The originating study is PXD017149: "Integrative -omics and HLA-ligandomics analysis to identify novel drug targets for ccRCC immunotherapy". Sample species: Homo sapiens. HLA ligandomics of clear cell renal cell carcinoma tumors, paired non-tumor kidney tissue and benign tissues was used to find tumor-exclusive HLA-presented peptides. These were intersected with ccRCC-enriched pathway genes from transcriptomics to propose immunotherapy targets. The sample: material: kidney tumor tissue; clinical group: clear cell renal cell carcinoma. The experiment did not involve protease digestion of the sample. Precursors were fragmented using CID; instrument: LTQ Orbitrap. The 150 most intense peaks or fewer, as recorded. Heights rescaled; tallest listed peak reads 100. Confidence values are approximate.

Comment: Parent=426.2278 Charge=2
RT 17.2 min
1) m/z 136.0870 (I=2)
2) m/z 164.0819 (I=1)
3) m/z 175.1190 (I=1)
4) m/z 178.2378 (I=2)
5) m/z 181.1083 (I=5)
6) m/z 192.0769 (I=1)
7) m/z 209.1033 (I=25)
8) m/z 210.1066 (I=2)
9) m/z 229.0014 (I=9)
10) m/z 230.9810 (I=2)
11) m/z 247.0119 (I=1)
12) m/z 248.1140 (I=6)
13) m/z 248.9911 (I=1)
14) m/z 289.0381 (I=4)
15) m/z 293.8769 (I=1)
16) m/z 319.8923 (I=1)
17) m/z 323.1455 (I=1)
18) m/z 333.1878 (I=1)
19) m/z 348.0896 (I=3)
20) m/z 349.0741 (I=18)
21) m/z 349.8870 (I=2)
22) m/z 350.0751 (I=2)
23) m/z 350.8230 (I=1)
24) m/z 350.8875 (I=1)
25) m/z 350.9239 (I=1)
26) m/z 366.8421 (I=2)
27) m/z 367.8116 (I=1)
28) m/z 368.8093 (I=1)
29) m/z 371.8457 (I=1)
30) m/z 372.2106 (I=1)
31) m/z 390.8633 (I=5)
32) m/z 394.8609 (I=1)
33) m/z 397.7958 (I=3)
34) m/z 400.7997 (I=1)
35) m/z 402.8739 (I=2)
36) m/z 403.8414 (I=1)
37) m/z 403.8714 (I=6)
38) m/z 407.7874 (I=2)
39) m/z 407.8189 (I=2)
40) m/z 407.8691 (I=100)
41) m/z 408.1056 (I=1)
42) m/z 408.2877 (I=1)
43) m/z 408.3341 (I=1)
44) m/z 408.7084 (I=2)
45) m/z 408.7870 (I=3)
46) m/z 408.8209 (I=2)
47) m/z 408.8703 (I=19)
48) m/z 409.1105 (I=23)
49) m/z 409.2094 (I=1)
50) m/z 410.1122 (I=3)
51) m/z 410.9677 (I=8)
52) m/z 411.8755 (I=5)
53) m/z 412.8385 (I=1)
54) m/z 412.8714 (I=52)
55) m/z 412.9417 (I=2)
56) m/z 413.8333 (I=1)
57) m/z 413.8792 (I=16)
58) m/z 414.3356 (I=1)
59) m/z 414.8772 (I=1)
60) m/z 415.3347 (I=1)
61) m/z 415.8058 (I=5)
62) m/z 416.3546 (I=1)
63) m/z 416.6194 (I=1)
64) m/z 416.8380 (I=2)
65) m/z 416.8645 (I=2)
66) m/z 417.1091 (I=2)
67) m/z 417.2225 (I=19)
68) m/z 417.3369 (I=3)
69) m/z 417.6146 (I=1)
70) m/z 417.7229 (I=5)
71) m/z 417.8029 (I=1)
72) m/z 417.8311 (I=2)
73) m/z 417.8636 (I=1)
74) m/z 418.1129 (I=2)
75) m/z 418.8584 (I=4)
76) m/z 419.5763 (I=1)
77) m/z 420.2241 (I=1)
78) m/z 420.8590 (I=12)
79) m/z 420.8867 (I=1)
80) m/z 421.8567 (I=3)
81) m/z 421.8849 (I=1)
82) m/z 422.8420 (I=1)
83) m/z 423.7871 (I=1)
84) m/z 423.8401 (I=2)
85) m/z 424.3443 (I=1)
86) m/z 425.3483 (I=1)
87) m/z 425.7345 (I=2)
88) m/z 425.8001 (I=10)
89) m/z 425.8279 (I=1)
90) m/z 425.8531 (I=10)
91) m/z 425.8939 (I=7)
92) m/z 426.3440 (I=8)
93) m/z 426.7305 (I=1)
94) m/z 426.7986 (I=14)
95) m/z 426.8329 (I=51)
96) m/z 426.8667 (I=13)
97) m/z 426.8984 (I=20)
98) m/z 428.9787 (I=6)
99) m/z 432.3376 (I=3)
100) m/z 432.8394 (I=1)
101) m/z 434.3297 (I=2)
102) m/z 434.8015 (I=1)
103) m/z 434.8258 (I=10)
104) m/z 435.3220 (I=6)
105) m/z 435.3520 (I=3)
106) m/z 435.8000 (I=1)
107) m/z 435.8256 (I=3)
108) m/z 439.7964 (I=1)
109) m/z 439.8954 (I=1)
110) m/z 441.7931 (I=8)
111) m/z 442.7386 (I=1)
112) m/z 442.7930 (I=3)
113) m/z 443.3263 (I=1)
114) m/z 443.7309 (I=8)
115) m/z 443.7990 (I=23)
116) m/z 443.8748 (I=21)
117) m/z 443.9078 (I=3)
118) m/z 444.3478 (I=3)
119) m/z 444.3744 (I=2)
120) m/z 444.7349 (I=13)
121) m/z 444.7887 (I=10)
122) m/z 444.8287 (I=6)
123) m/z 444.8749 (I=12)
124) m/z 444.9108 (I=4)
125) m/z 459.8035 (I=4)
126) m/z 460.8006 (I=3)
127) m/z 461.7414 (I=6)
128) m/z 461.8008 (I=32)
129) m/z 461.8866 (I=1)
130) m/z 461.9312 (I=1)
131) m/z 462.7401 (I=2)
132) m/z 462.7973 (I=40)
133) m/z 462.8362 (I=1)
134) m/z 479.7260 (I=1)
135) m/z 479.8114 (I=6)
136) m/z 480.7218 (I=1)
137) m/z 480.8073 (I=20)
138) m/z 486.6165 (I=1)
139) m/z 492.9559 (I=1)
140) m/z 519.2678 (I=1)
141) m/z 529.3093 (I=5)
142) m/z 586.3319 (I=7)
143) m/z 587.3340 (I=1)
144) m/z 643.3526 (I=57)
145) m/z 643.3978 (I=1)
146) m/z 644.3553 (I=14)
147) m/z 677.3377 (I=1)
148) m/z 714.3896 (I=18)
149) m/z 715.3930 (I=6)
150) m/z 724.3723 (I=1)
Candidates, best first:
1) HAGGPVSAR	99%
Molecular formula: C35H58N14O11 | Theoretical neutral mass: 850.4409 Da | Precursor mass error: +0.1 ppm | Matched intensity: 18% | Bond coverage: 6 of 8 | Protein: Ectonucleotide pyrophosphatase/phosphodiesterase family member 3 (ENPP3, O14638) | Residues: 329-337
Assigned peaks:
175.1190,y1 +R
333.1878,y3 +SA
529.3093,y5 +PV
586.3319,y6 +G
643.3526,y7 +G
714.3896,y8 +A
209.1033,b2 +HA
323.1455,b4 +GG
519.2678,b6 +PV
677.3377,b8 +SA
248.1140,b3-H2O
181.1083,a2
417.2225,precursor-H2O^2+
210.1066,b2 M+1
417.7229,precursor-H2O^2+ M+1
587.3340,y6 M+1
644.3553,y7 M+1
715.3930,y8 M+1